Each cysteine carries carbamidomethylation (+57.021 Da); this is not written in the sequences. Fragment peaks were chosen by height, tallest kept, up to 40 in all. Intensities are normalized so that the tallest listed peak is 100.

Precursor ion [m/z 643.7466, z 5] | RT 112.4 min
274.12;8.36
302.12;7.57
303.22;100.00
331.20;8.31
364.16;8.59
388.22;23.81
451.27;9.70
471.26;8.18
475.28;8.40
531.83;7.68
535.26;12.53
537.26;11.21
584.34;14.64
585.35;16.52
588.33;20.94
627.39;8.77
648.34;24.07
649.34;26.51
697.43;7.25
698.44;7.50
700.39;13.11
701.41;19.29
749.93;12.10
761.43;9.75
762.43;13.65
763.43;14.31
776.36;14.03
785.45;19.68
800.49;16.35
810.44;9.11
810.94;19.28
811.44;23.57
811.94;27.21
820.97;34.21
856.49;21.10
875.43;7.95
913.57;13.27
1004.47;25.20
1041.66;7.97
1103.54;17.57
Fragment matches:
y3 +YIR 451.27
y4 +H 588.33
y5 +I 701.41
y6 +V 800.49
y7 +L 913.57
y8 +K 1041.66
y11²⁺ +DQD 700.39
y12²⁺ +V 749.93
y13²⁺ +A 785.45
y14²⁺ +A 820.97
y15²⁺ +A 856.49
internal PEH 364.16
Putative IDs: {"TLVPEHPTDVLDWAAAVDQDKLVIHYIR": "high, 90%"}
Modified residues: none | Elemental formula: C147H228N38O43 | Theoretical neutral mass: 3213.6822 Da | Share of listed intensity explained: 29% | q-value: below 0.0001 | Precursor neutral mass: 3213.697 Da | Order taken from the database: T1-W13, D18-D20, Y26-R28

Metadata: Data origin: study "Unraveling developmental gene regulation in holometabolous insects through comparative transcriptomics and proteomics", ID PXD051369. This one is from Bombyx mori. Proteins were digested with trypsin. Instrument used: Orbitrap Exploris 480. Fragmentation used: HCD.